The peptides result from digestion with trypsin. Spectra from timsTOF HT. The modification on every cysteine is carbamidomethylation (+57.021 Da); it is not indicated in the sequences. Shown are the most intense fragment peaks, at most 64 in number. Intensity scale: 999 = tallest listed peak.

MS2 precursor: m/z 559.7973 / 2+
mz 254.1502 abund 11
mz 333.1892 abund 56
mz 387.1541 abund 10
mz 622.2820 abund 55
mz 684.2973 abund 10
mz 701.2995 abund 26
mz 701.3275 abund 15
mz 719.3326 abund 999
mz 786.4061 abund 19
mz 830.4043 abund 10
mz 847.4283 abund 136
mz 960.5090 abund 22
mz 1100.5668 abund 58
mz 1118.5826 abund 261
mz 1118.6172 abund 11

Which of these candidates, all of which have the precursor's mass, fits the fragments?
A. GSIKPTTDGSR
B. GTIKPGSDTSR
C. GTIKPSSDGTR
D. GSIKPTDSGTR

It's C: GTIKPSSDGTR.

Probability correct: 99%
What each peak is:
254.1502  b(3)-H2O
333.1892  y(3)
387.1541  internal PSSD
622.2820  y(6)
701.3275  y(7)-H2O
719.3326  y(7)
786.4061  b(8)
830.4043  y(8)-NH3
847.4283  y(8)
960.5090  y(9)
1118.5826  precursor